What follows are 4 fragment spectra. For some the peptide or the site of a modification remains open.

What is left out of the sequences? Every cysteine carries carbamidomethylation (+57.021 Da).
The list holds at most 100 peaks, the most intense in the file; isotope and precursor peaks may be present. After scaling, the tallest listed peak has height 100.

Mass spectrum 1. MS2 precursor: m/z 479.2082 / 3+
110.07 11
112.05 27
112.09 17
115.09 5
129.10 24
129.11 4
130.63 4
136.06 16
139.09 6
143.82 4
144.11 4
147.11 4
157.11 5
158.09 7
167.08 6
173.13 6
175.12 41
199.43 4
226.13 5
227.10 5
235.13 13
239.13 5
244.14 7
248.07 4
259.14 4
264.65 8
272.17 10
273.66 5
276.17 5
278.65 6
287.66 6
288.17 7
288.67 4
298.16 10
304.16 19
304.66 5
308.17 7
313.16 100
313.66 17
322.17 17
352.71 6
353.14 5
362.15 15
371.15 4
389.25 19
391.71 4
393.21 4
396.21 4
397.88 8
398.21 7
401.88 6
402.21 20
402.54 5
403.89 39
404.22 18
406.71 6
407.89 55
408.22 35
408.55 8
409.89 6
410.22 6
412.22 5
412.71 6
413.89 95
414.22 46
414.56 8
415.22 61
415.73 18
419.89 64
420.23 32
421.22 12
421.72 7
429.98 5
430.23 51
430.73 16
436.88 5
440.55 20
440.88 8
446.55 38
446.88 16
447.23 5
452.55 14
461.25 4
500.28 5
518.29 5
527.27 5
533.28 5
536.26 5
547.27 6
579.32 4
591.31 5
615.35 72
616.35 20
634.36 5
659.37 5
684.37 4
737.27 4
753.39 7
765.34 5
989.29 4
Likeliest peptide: RSS(+79.97)RSS(+79.97)PELTR
Est. probability: 70%
Alternatives: RS(+79.97)SRSS(+79.97)PELTR (confidence 10%); RSSRS(+79.97)S(+79.97)PELTR (confidence 10%); RSS(+79.97)RS(+79.97)SPELTR (confidence 5%)
Annotated peaks, taking the likeliest candidate: 175.12 -> y1, 276.17 -> y2, 389.25 -> y3, 518.29 -> y4, 615.35 -> y5, 308.17 -> y5^2, 244.14 -> b2, 157.11 -> y1-18, 158.09 -> y1-17, 259.14 -> y2-17, 500.28 -> y4-18, 684.37 -> y6-98, 226.13 -> b2-18, 313.16 -> b3-98, 235.13 -> b4-98^2, 278.65 -> b5-98^2, 362.15 -> b6-98^2, 129.11 -> a1, 446.55 -> prec-98^3, 112.09 -> imm(R-17), 446.88 -> prec-98^3 isotope, 447.23 -> prec-98^3 2nd isotope, 616.35 -> y5 isotope

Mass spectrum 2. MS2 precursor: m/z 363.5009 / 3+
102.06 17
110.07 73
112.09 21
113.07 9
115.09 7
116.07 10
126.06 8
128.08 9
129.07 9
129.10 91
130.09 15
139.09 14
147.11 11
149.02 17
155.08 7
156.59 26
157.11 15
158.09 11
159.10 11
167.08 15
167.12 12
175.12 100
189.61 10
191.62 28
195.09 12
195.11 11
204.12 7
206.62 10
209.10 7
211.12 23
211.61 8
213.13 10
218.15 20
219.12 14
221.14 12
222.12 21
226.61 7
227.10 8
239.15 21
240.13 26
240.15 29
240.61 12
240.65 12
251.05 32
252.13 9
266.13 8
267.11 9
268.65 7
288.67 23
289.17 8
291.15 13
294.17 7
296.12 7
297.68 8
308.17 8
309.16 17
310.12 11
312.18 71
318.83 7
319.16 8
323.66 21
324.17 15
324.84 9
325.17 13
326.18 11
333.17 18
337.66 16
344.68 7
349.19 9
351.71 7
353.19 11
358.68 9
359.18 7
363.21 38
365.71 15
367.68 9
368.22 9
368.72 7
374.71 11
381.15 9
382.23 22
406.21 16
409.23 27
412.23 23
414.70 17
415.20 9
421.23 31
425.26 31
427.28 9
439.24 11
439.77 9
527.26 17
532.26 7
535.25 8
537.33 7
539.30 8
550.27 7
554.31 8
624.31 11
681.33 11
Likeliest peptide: no confident match

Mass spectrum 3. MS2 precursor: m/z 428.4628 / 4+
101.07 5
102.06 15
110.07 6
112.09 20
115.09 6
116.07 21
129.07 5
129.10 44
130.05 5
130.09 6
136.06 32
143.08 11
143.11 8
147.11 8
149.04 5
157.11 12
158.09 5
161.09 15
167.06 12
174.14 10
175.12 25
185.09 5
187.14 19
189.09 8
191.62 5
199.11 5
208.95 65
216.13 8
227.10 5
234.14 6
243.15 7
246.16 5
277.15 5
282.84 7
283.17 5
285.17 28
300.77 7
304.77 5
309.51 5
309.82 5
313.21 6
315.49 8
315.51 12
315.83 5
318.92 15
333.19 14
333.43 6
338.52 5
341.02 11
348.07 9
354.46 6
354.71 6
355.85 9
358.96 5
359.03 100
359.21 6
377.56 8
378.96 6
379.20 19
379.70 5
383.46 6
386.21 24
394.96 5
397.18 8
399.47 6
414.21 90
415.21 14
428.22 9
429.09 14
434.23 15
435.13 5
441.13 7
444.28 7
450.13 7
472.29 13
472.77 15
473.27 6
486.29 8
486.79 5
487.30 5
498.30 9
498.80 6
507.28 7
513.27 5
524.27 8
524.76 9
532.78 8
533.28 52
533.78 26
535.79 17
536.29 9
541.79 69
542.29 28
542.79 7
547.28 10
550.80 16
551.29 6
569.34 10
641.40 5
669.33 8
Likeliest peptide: RQEVSS(+79.97)PRKETSAR
Est. probability: 90%
Alternatives: RQEVS(+79.97)SPRKETSAR (confidence 5%)
Annotated peaks, taking the likeliest candidate: 175.12 -> y1, 246.16 -> y2, 333.19 -> y3, 434.23 -> y4, 472.77 -> y8^2, 315.51 -> y8^3, 285.17 -> b2, 414.21 -> b3, 513.27 -> b4, 157.11 -> y1-18, 158.09 -> y1-17, 507.28 -> y9-98^2, 550.80 -> y10-98^2, 397.18 -> b3-17, 669.33 -> b6-98, 386.21 -> a3, 101.07 -> imm(Q), 102.06 -> imm(E), 112.09 -> imm(R-17), 415.21 -> b3 isotope, 473.27 -> y8^2 isotope, 551.29 -> y10-98^2 isotope

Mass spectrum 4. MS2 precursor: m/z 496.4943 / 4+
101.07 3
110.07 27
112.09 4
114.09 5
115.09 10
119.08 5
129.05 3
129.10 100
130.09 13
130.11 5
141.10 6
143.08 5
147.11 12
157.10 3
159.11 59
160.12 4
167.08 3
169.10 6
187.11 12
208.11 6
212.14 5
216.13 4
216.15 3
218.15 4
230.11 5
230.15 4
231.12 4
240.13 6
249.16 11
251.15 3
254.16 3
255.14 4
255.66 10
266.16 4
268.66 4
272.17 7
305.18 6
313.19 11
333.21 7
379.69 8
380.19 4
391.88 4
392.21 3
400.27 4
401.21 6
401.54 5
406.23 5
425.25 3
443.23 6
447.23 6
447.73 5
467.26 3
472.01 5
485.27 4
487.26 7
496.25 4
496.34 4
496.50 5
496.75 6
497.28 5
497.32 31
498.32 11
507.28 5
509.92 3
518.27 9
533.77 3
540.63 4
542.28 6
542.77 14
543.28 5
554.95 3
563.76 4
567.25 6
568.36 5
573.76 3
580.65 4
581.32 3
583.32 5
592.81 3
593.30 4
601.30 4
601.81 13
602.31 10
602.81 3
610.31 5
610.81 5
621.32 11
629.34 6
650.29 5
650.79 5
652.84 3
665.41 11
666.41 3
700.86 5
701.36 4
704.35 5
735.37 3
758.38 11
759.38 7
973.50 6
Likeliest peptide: SVKTS(+79.97)PTTQSKHNTTSAK
Est. probability: 95%
Annotated peaks: 147.11 -> y1, 218.15 -> y2, 305.18 -> y3, 406.23 -> y4, 507.28 -> y5, 621.32 -> y6, 758.38 -> y7, 379.69 -> y7^2, 973.50 -> y9, 487.26 -> y9^2, 601.81 -> y11^2, 700.86 -> y13^2, 187.11 -> b2, 129.10 -> y1-18, 130.09 -> y1-17, 542.28 -> y10-18^2, 542.77 -> y10-17^2, 592.81 -> y11-18^2, 593.30 -> y11-17^2, 735.37 -> y14-98^2, 169.10 -> b2-18, 485.27 -> b5-98, 159.11 -> a2, 101.07 -> imm(Q), 110.07 -> imm(H), 130.11 -> y1-18 isotope, 160.12 -> a2 isotope, 380.19 -> y7^2 isotope, 543.28 -> y10-17^2 isotope, 602.31 -> y11^2 isotope, 602.81 -> y11^2 2nd isotope, 701.36 -> y13^2 isotope, 759.38 -> y7 isotope

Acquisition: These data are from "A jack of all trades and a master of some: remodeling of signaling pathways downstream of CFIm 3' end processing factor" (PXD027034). Taxon: Homo sapiens. Instrument for these spectra: Q Exactive HF.